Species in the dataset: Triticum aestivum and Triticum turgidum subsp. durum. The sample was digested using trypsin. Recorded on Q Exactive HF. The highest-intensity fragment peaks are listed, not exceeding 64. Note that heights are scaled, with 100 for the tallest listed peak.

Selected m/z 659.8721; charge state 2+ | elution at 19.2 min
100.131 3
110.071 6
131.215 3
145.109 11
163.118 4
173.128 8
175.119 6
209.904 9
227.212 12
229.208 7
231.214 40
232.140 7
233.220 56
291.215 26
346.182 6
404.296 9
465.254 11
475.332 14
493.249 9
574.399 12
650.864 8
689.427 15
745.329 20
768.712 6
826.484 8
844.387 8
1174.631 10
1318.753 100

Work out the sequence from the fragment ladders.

The precursor ion at m/z 659.8721 carries charge 2+, so its neutral mass is 1317.730 Da.

y series read C-terminus first; origin at water plus a proton (19.018):
y1 291.215: +272.197 = K(+144.10)
y2 404.296: +113.081 = L/I
y3 475.332: +71.036 = A
y4 574.399: +99.067 = V
y5 689.427: +115.028 = D
y6 826.484: +137.057 = H
The whole peptide (MH+) lies 492.25 above the last y ion, matching a gap that this step does not resolve

b ions in order from the N-terminus, measured from a proton (1.007):
b1 232.140: +231.133 = S with the terminal +144.10
b2 346.182: +114.042 = N
b3 493.249: +147.067 = F
b5 745.329: +252.080 = a gap that could be D + H

Spectrum assigned to (+144.10)-SNFHDVAIK(+144.10) (calc. 1317.728 Da). Note that the steps do not separate L from I.

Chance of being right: 0.99
Fragment ions: Imm-H = 110.071; whole tag = 145.109; b1 = 232.140; y1 = 291.215; b2 = 346.182; y2 = 404.296; a3 = 465.254; y3 = 475.332; b3 = 493.249; y4 = 574.399; p-H2O++ = 650.864; y5 = 689.427; b5 = 745.329; y6 = 826.484